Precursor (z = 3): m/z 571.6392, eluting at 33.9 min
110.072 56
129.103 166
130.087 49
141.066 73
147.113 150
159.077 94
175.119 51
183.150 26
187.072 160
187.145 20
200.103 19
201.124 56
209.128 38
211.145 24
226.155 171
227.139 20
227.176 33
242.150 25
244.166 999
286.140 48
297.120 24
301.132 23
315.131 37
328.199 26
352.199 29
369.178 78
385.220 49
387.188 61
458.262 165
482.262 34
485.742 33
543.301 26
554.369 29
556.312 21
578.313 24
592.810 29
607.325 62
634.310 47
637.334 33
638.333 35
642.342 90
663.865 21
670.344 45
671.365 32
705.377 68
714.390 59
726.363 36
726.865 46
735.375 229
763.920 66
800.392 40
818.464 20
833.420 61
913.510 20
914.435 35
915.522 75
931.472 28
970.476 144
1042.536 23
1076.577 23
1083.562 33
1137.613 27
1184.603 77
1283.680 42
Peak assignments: [(147.113, "y1"), (244.166, "y2"), (913.510, "y8"), (1076.577, "y9"), (607.325, "y10++"), (663.865, "y11++"), (714.390, "y12++"), (763.920, "y13++"), (187.072, "b2"), (286.140, "b3"), (387.188, "b4"), (637.334, "b6"), (800.392, "b7"), (914.435, "b8"), (1042.536, "b9"), (578.313, "b10++"), (1283.680, "b11"), (642.342, "b11++"), (735.375, "b13++"), (129.103, "y1-H2O"), (130.087, "y1-NH3"), (226.155, "y2-H2O"), (227.139, "y2-NH3"), (705.377, "y12-H2O++"), (369.178, "b4-H2O"), (482.262, "b5-H2O"), (1137.613, "b10-H2O"), (726.363, "b13-H2O++"), (726.865, "b13-NH3++"), (159.077, "a2"), (200.103, "int. QA"), (201.124, "int. VT"), (242.150, "int. LQ"), (301.132, "int. HY"), (315.131, "int. QAD"), (352.199, "int. TIH"), (110.072, "H immonium")]
Sequence: GEVTIHYNKLQADPK, probability 99%
Mass error: +3.8 ppm
Matched intensity: 72%
Protein match: PRKCA-binding protein (PICK1, Q9NRD5)
Location: 95-109
Taxon: Homo sapiens
Observed mass: 1711.896 Da
Order not shown by the fragments: G1-E2, A12-D13

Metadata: The sample derives from Homo sapiens. Proteins were proteolysed with trypsin. Frag. method: HCD.